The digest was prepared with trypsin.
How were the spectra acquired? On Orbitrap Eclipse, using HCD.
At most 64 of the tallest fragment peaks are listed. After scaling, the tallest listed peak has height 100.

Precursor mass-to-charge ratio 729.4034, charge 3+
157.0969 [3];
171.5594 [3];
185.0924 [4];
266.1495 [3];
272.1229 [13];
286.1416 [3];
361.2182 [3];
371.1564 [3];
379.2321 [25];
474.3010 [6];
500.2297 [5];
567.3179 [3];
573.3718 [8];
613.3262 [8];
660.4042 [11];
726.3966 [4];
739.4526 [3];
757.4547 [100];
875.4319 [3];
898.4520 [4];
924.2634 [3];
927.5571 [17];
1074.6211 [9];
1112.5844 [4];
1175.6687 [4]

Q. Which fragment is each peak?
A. 361.22 -> y3 +VSR, 474.30 -> y4 +I, 573.37 -> y5 +V, 660.40 -> y6 +S, 757.45 -> y7 +P, 379.23 -> y7++, 927.56 -> y9 +GI, 1074.62 -> y10 +F, 1175.67 -> y11 +T, 272.12 -> b3 +DGV, 500.23 -> b5 +LD, 613.33 -> b6 +I, 726.40 -> b7 +L, 898.45 -> b9 +GD, 1112.58 -> b11 +LT, 739.45 -> y7-H2O, 157.10 -> int. GV, 185.09 -> int. PS

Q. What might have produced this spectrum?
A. DGVLDILGDLTFGIPSVIVSR
ID confidence: very strong
Alternative assignments: none in contention

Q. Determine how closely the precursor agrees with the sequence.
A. The calculated m/z is 729.4071, so the error is -5.1 ppm.

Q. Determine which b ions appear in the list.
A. b3, b5, b6, b7, b9 and b11.

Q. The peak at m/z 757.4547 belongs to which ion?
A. The peak at m/z 757.4547 is assigned to y7, which represents the last 7 residues (PSVIVSR), charge 1+.

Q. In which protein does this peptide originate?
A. Liver carboxylesterase B-1-like protein (H671_3g10564, A0A061I6Q8), residues 383 to 403 (shared; other genes: 1).